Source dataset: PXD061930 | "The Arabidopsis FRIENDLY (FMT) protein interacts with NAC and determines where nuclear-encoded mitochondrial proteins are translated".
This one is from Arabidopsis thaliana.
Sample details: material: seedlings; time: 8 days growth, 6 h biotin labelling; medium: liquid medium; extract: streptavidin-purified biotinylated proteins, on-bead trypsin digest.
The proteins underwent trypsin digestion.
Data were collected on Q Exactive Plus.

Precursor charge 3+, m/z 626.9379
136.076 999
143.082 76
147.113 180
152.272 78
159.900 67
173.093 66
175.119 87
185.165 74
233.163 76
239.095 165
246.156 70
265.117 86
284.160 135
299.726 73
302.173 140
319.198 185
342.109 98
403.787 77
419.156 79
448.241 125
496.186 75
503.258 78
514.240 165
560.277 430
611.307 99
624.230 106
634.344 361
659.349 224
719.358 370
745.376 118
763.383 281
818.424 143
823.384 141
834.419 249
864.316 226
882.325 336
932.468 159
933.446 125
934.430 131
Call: EDNHQEEYAESVEATK
P(correct): 0.99
Not ruled out: none in contention
Share of listed intensity explained: 50% | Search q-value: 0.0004 | Observed mass: 1877.792 Da
Annotation:
Y immonium: 136.076
y1+: 147.113
internal-AT: 173.093
y3-NH3+: 302.173
y3+: 319.198
y4+: 448.241
b4+: 496.186
y6+: 634.344
y7-H2O+: 745.376
y7+: 763.383
y8+: 834.419
b7-H2O+: 864.316
b7+: 882.325